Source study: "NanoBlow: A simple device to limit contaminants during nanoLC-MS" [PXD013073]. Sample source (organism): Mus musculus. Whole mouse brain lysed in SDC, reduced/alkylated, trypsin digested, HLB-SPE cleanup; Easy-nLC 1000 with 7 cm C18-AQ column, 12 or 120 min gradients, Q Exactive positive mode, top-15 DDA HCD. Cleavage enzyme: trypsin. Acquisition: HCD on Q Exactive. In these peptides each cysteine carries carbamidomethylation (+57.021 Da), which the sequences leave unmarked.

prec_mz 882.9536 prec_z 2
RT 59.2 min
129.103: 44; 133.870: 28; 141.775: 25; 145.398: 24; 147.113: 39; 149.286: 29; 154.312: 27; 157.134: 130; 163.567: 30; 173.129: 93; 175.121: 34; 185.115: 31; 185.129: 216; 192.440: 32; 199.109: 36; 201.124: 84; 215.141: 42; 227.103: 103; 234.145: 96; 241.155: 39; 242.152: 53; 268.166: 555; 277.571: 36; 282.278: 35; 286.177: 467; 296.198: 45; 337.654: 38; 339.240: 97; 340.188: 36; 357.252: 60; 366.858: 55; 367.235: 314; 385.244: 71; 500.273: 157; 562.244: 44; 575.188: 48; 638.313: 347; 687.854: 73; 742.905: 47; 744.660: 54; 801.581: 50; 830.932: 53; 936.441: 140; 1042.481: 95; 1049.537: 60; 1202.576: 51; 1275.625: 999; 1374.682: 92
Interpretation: LATVDGDKVQLEDFSK
Conf.: high, 90%
PTMs: none
Matched intensity: 40%
Fragment ions: 147.113 -> y1, 234.145 -> y2, 185.129 -> b2, 286.177 -> b3, 385.244 -> b4, 500.273 -> b5, 129.103 -> y1-H2O, 268.166 -> b3-H2O, 367.235 -> b4-H2O, 157.134 -> a2, 357.252 -> a4